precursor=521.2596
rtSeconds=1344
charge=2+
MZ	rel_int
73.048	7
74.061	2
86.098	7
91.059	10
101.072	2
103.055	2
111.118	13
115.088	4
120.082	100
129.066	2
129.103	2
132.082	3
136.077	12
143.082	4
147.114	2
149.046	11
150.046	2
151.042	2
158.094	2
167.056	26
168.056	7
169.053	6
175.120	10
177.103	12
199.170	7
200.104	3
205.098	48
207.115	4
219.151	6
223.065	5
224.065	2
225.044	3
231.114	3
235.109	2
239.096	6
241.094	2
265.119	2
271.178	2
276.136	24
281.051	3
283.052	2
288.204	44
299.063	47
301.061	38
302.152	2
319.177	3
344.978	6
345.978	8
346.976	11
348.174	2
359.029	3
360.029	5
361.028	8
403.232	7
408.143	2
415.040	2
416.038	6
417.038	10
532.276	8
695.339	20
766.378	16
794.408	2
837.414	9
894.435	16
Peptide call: FGAAYEDLR
Chance of being right: 0.99
Modified residues: none; Chemical formula: C47H68N12O15; Precursor mass error: +11.5 ppm; Neutral mass: 1040.505 Da; Termini: one end was not made by the enzyme; Order taken from the database: none
Marked peaks: y1 at 175.12; y2 at 288.20; y3 at 403.23; y4 at 532.28; y5 at 695.34; y5++ at 348.17; y6 at 766.38; y7 at 837.41; y8 at 894.44; b2 at 205.10; b3 at 276.14; y1-NH3 at 158.09; y2-NH3 at 271.18; a2 at 177.10; GA-CO internal at 101.07; AA-CO internal at 115.09; GA internal at 129.07; AA internal at 143.08; GAA internal at 200.10; AY-CO internal at 207.12; AY internal at 235.11; YED internal at 408.14; L/I immonium at 86.10; F immonium at 120.08; Y immonium at 136.08

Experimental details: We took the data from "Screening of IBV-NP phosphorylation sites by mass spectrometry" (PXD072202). The study's record names Influenza B virus and Influenza B virus (B/Yamanashi/61/2008). Recorded for this sample: strain: B/Yamanashi/61/2008; extract: in-gel tryptic digest. Digest: trypsin. These spectra were measured on Q Exactive.